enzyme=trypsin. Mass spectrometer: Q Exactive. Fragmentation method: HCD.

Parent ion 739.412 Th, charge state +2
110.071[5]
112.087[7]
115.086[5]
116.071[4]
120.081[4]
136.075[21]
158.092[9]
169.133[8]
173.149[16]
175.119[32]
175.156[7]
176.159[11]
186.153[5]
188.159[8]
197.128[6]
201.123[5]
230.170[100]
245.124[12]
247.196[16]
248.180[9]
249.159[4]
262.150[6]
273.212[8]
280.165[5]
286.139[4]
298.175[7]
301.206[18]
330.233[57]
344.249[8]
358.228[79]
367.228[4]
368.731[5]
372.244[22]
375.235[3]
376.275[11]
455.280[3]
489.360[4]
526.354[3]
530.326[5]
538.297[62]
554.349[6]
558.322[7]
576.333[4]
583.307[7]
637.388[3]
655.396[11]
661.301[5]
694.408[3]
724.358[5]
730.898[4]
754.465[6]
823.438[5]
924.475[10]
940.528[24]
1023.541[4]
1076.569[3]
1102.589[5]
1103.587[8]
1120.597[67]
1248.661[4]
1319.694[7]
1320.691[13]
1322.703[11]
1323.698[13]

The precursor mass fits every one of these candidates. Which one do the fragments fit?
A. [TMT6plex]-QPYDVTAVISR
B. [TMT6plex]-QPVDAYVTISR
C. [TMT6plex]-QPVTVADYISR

C fits best. Tally of matched b and y ions: 8 for A, 10 for B and 15 for C.

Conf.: firm, 99%
Assigned peaks: y1 (175.119) | y2 (262.150) | y3 (375.235) | y4 (538.297) | y6 (724.358) | y8 (924.475) | y9 (1023.541) | y10 (1120.597) | b1 (358.228) | b2 (455.280) | b3 (554.349) | b4 (655.396) | b5 (754.465) | b7 (940.528) | b8 (1103.587) | y1-17 (158.092) | y2-17 (245.124) | y10-18 (1102.589) | b4-18 (637.388) | a1 (330.233) | a3 (526.354) | prec-17^2 (730.898) | internal PV-28 (169.133) | internal PV (197.128) | internal VT (201.123) | internal PVT-18 (280.165) | internal VAD (286.139) | internal PVT (298.175) | internal PVTVAD (583.307) | Imm-R-17 (112.087) | Imm-Y (136.075) | whole tag (230.170)